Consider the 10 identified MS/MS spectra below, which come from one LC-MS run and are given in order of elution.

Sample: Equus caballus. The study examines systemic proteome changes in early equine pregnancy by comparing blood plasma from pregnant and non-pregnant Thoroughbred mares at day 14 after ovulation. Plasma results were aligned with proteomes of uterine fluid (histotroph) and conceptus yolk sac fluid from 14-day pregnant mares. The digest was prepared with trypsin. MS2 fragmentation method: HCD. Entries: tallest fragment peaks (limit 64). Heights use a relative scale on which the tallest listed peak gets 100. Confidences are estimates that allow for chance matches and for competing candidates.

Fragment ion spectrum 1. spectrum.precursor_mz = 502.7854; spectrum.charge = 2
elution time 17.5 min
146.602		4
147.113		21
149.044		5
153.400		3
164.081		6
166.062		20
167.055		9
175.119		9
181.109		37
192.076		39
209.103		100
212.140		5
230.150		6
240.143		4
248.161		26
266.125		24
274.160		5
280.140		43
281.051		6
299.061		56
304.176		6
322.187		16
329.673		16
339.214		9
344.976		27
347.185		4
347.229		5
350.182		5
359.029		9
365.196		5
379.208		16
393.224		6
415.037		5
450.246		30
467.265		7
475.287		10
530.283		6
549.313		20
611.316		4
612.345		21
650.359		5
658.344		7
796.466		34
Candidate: AHAIHQVTK
Confidence in the match: 99%
Could also be: n/a
What each peak is: y_1 147.113; a_2 181.109; b_2 209.103; y_2-H2O 230.150; y_2 248.161; HQ internal 266.125; b_3 280.140; HAI internal 322.187; b_6++ 329.673; y_3 347.229; HQV internal 365.196; b_7++ 379.208; b_4 393.224; AIHQ internal 450.246; y_8++ 467.265; y_4 475.287; b_5 530.283; y_5 612.345; b_6 658.344; y_7 796.466

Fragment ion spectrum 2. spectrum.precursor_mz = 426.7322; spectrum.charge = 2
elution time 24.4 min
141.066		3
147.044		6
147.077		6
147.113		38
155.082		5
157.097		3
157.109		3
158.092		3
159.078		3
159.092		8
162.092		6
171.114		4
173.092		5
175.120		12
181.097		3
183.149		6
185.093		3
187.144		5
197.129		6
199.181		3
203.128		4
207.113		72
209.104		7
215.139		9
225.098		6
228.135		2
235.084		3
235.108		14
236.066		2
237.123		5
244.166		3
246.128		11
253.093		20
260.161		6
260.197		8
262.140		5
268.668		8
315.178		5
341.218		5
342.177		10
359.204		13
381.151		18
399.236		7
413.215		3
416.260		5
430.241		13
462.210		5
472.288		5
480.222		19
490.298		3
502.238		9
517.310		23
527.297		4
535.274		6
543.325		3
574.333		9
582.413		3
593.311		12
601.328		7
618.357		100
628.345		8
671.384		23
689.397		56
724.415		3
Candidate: YATTRIQ
Confidence in the match: 99%
Could also be: n/a
What each peak is: y_1 147.077; AT-H2O internal 155.082; AT internal 173.092; a_2 207.113; b_2 235.108; y_2 260.161; TTR internal 359.204; y_3-NH3 399.236; y_3 416.260; ATTR internal 430.241; TTRI internal 472.288; y_4 517.310; b_5 593.311; y_5-NH3 601.328; y_5 618.357; y_6-H2O 671.384; y_6 689.397

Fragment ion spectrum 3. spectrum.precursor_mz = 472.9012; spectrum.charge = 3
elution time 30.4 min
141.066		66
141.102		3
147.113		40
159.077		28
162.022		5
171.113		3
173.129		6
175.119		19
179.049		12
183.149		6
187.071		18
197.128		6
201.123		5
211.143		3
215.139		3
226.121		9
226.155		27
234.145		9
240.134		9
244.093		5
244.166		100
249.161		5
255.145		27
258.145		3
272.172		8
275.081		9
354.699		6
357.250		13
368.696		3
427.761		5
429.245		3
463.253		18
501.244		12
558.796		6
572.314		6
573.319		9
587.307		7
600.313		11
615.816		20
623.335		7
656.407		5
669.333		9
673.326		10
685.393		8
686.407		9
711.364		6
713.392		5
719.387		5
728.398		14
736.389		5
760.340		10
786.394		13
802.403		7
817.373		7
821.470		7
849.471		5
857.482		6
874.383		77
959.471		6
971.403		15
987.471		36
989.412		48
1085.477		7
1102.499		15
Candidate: ADGGC(+57.02)VTRQDLPK
Confidence in the match: 99%
Could also be: n/a
What each peak is: y_1 147.113; a_2 159.077; b_2 187.071; y_2-H2O 226.155; b_3 244.093; y_2 244.166; GGC(+57.02) internal 275.081; y_3 357.250; y_7++ 429.245; TRQD internal 501.244; y_9++ 558.796; y_10++ 587.307; y_11++ 615.816; y_12++ 673.326; y_7 857.482

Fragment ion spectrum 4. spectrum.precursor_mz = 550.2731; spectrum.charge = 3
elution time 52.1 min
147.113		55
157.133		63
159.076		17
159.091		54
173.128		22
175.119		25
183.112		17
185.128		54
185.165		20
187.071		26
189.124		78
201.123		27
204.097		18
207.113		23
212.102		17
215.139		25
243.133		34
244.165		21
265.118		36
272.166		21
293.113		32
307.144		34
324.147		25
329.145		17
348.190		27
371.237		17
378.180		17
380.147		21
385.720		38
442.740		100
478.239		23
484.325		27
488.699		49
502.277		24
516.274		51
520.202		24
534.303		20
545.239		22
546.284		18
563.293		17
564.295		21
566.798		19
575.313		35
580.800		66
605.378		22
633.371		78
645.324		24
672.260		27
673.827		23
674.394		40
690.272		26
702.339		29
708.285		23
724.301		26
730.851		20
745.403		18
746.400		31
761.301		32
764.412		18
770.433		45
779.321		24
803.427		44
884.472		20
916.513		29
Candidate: RTYLVHNFEEGGGVA
Confidence in the match: 99%
Could also be: n/a
What each peak is: y_2 189.124; b_6++ 385.720; b_7++ 442.740; b_8++ 516.274; NFEE internal 520.202; b_4 534.303; b_9++ 580.800; a_5 605.378; b_5 633.371; b_10++ 645.324; b_11++ 673.827; b_12++ 702.339; b_13++ 730.851; b_6 770.433; b_7 884.472

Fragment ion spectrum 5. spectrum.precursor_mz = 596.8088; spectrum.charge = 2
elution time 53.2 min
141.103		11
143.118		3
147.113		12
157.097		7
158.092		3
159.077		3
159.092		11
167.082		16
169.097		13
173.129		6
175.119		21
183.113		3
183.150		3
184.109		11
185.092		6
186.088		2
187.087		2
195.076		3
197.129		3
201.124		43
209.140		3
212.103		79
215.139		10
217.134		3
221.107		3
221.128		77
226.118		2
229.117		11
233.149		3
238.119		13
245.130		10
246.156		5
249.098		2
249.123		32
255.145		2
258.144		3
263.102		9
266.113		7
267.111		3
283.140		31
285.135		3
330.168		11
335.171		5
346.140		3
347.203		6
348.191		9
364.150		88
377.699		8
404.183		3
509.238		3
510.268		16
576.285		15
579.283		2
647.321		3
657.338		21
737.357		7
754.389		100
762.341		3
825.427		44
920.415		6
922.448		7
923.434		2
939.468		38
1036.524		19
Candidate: GVPNAPFYTAR
Confidence in the match: 99%
Could also be: n/a
What each peak is: b_2 157.097; y_1-NH3 158.092; y_1 175.119; y_2 246.156; PNA internal 283.140; y_3 347.203; y_6++ 377.699; PFYT internal 509.238; y_4 510.268; y_5 657.338; y_6-NH3 737.357; y_6 754.389; y_7 825.427; y_8-NH3 922.448; y_8 939.468; y_9 1036.524

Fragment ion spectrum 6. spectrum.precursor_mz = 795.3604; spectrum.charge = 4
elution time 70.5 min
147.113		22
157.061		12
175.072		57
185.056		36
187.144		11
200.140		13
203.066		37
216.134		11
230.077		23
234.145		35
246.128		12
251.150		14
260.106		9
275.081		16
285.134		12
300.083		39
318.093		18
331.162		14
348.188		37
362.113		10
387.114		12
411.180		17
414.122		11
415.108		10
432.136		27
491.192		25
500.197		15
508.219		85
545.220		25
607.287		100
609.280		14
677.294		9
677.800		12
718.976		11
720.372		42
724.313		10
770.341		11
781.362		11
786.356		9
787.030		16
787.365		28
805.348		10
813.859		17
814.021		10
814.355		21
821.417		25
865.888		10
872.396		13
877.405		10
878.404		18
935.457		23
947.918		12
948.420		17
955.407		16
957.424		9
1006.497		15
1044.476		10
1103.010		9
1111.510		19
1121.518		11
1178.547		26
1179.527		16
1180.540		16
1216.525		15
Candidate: DSDNLC(+57.02)LHFNPRFNMHGDANTIVC(+57.02)NSK selected as M+2
Confidence in the match: 99%
Could also be: n/a
What each peak is: y_1 147.113; a_2 175.072; b_2-H2O 185.056; b_2 203.066; y_2-H2O 216.134; DN internal 230.077; y_2 234.145; LH internal 251.150; VC(+57.02) internal 260.106; C(+57.02)N internal 275.081; HF internal 285.134; b_3-H2O 300.083; b_3 318.093; y_3-NH3 331.162; y_3 348.188; C(+57.02)NS internal 362.113; C(+57.02)LH internal 411.180; b_4-H2O 414.122; b_4-NH3 415.108; b_4 432.136; y_4-NH3 491.192; y_4 508.219; b_5 545.220; y_5 607.287; y_6 720.372; b_18+++ 724.313; y_20+++ 787.030; y_20+++ iso1 787.365; y_7 821.417; b_14++ 865.888; y_8 935.457; y_9 1006.497; y_19-NH3++ 1103.010; y_19++ 1111.510; y_10 1121.518; y_11 1178.547

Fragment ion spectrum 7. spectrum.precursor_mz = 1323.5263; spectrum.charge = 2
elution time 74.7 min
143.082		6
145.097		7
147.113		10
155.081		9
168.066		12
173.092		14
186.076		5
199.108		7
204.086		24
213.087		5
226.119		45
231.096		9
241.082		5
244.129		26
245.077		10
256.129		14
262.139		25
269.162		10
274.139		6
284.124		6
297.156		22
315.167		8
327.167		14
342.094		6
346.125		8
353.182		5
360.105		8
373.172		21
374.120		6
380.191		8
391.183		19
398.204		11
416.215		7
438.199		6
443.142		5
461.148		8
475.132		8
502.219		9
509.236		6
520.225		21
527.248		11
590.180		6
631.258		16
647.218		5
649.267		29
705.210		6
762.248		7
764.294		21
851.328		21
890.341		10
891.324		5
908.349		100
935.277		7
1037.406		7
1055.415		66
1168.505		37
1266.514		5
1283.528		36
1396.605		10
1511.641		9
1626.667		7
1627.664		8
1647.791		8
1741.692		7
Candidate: AATATEDDEDDDIDLFGSDEEEDK selected as M+1
Confidence in the match: 99%
Could also be: n/a
What each peak is: b_2 143.082; AT-CO internal 145.097; y_1 147.113; AT-H2O internal 155.081; AT internal 173.092; TE-H2O internal 213.087; b_3-H2O 226.119; TE internal 231.096; b_3 244.129; ED internal 245.077; TAT-H2O internal 256.129; y_2 262.139; TAT internal 274.139; b_4-H2O 297.156; b_4 315.167; EDD-H2O internal 342.094; TED internal 346.125; EDD internal 360.105; y_3-H2O 373.172; DEE internal 374.120; y_3 391.183; b_5-H2O 398.204; b_5 416.215; TEDD internal 461.148; DDED internal 475.132; y_4-H2O 502.219; y_4 520.225; b_6-H2O 527.248; y_5-H2O 631.258; y_5 649.267; y_6 764.294; y_7 851.328; y_8-H2O 890.341; y_8-NH3 891.324; y_8 908.349; y_9-H2O 1037.406; y_9 1055.415; y_10 1168.505; y_11 1283.528; y_12 1396.605; y_13 1511.641; y_14 1626.667; y_14 iso1 1627.664; y_15 1741.692

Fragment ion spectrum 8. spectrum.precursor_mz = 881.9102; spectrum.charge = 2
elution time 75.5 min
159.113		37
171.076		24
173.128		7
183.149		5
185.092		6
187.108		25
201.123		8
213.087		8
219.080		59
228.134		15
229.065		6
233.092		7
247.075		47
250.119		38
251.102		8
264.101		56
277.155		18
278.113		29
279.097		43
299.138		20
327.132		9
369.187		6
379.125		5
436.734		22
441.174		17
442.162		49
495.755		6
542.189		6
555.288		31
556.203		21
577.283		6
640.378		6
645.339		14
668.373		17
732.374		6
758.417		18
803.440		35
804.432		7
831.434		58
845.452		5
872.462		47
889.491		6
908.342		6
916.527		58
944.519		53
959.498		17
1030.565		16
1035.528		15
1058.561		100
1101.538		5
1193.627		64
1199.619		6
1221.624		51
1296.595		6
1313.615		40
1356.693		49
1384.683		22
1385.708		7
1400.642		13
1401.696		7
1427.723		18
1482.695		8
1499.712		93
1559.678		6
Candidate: VSPDRIYINYYDMN
Confidence in the match: 99%
Could also be: n/a
What each peak is: a_2 159.113; SP internal 185.092; b_2 187.108; PD internal 213.087; IN internal 228.134; y_2-NH3 247.075; NY-CO internal 250.119; YD-CO internal 251.102; y_2 264.101; IY internal 277.155; NY internal 278.113; YD internal 279.097; YY-CO internal 299.138; YY internal 327.132; PDR internal 369.187; y_3 379.125; NYY internal 441.174; YYD internal 442.162; y_4 542.189; b_5 555.288; NYYD internal 556.203; a_6 640.378; PDRIY internal 645.339; b_6 668.373; PDRIYI internal 758.417; a_7 803.440; b_7 831.434; a_8 916.527; b_8 944.519; a_9 1030.565; b_9 1058.561; a_10 1193.627; b_10 1221.624; a_11 1356.693; b_11 1384.683; b_12-NH3 1482.695; b_12 1499.712; y_12-NH3 1559.678

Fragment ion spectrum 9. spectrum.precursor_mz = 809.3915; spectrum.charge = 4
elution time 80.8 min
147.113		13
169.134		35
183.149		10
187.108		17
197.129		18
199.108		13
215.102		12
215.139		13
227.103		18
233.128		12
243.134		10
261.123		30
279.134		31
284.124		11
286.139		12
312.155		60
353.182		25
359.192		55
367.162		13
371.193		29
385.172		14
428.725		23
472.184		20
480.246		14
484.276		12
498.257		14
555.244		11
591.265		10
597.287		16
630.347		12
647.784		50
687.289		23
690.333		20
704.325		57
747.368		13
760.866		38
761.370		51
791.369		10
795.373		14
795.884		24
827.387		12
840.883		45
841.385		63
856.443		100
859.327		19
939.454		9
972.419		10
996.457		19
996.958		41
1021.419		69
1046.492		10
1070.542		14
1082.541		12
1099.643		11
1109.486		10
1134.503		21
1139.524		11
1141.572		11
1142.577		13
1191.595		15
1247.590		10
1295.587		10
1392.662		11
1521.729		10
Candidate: TC(+57.02)RGPDGDLHANLLC(+57.02)PVDVADVPEGTLPDK selected as M+3
Confidence in the match: 99%
Could also be: n/a
What each peak is: y_1 147.113; PEG internal 284.124; GDL internal 286.139; PVD internal 312.155; y_3 359.192; y_7-H2O++ 371.193; PEGT internal 385.172; y_8++ 428.725; C(+57.02)PVD internal 472.184; PEGTL internal 498.257; b_10++ 555.244; PVDVAD internal 597.287; y_6 630.347; b_12++ 647.784; b_6 687.289; b_13++ 704.325; b_14++ 760.866; b_14++ iso1 761.370; b_15++ 840.883; b_15++ iso1 841.385; y_8 856.443; b_8 859.327; b_9 972.419; b_18++ 996.457; b_18++ iso1 996.958; y_10 1070.542; b_10 1109.486; y_11 1141.572; y_11 iso1 1142.577

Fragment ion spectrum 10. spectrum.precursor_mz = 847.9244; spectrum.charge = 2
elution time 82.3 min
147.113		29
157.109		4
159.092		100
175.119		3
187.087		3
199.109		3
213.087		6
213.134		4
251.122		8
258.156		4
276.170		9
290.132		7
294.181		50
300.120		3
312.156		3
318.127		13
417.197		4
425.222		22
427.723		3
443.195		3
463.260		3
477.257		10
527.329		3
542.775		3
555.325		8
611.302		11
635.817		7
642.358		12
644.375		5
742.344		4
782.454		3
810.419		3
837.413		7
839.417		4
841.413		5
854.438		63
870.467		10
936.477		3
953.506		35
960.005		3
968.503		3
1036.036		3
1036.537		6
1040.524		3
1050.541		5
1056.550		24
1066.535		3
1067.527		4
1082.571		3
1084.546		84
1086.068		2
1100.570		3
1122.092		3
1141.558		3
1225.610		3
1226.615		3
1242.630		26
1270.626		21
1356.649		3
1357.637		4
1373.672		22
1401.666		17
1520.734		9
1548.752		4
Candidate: RTPTVSPDVMWMFK
Confidence in the match: 99%
Could also be: n/a
What each peak is: y_1 147.113; imm(W) 159.092; TP internal 199.109; PD internal 213.087; b_2 258.156; y_2-H2O 276.170; MW-CO internal 290.132; y_2 294.181; SPD internal 300.120; PDV internal 312.156; MW internal 318.127; VMW internal 417.197; y_3 425.222; b_8++ 427.723; PDVM internal 443.195; b_9++ 477.257; a_5 527.329; b_10++ 542.775; b_5 555.325; y_4 611.302; b_11++ 635.817; b_6 642.358; y_5 742.344; b_8-NH3 837.413; prec-NH3++ 839.417; y_6 841.413; b_8 854.438; b_9-NH3 936.477; b_9 953.506; a_10 1056.550; b_10-H2O 1066.535; b_10-NH3 1067.527; b_10 1084.546; a_11 1242.630; b_11 1270.626; a_12 1373.672; b_12 1401.666; y_13-H2O 1520.734